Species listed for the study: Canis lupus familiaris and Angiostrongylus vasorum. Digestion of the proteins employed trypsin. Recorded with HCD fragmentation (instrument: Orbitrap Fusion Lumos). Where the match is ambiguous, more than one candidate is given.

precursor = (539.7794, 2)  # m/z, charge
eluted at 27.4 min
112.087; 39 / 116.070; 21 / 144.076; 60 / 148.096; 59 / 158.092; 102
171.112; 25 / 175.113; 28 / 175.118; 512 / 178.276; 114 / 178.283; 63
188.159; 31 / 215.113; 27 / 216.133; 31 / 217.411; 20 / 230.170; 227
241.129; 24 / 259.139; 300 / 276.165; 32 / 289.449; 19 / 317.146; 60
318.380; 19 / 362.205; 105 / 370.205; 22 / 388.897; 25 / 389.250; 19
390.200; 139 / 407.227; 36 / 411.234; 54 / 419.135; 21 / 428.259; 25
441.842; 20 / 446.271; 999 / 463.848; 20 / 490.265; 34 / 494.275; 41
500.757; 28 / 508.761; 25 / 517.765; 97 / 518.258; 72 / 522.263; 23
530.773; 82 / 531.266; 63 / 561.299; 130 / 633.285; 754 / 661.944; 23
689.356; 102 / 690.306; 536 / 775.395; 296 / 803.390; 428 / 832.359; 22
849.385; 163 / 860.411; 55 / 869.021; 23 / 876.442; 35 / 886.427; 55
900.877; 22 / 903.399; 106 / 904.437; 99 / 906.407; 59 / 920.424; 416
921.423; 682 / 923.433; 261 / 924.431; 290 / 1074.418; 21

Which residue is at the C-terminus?
Arginine, symbol R.

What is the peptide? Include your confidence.
[+229.1629]-C[+57.0215]QDGLTR
Match confidence: 99%

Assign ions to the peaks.
175.12: y1; 276.17: y2; 389.25: y3; 446.27: y4; 561.30: y5; 689.36: y6; 390.20: b1; 518.26: b2; 633.29: b3; 690.31: b4; 803.39: b5; 904.44: b6; 158.09: y1-NH3; 259.14: y2-NH3; 428.26: y4-H2O; 886.43: b6-H2O; 362.21: a1; 490.27: a2; 775.40: a5; 876.44: a6; 530.77: parent-H2O 2+; 531.27: parent-NH3 2+; 171.11: GL internal; 112.09: immonium R-NH3; 230.17: cleaved tag

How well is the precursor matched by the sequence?
A theoretical m/z of 539.7793 puts the error at +0.2 ppm.